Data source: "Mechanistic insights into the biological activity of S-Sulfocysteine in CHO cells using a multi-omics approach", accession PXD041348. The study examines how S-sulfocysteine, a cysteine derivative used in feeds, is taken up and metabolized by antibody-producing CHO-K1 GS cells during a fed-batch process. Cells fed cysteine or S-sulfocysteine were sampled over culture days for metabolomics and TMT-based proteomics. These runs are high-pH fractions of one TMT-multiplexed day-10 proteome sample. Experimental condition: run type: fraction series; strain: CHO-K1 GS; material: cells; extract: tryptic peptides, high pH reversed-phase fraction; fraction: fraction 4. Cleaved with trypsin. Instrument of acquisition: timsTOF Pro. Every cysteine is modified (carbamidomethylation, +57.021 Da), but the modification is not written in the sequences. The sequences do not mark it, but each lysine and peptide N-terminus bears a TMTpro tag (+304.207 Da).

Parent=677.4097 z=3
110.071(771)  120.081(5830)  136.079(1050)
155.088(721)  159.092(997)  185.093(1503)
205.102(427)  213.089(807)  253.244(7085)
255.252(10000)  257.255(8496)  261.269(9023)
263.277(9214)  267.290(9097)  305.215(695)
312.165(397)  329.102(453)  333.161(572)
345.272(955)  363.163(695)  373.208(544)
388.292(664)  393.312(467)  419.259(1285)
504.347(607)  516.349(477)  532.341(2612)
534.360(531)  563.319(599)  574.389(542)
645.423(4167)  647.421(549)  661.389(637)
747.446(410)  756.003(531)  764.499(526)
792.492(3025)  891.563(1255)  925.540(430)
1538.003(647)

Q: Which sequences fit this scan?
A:
1) NILFVITKPDVY (99%)

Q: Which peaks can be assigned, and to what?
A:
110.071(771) [n/a]  120.081(5830) [immonium F]  136.079(1050) [n/a]
155.088(721) [n/a]  159.092(997) [n/a]  185.093(1503) [n/a]
205.102(427) [n/a]  213.089(807) [n/a]  253.244(7085) [n/a]
255.252(10000) [n/a]  257.255(8496) [n/a]  261.269(9023) [n/a]
263.277(9214) [n/a]  267.290(9097) [n/a]  305.215(695) [intact tag]
312.165(397) [n/a]  329.102(453) [n/a]  333.161(572) [n/a]
345.272(955) [n/a]  363.163(695) [n/a]  373.208(544) [n/a]
388.292(664) [n/a]  393.312(467) [n/a]  419.259(1285) [b1]
504.347(607) [a2]  516.349(477) [n/a]  532.341(2612) [b2]
534.360(531) [n/a]  563.319(599) [n/a]  574.389(542) [n/a]
645.423(4167) [b3]  647.421(549) [n/a]  661.389(637) [n/a]
747.446(410) [n/a]  756.003(531) [n/a]  764.499(526) [a4]
792.492(3025) [b4]  891.563(1255) [b5]  925.540(430) [y5]
1538.003(647) [b8]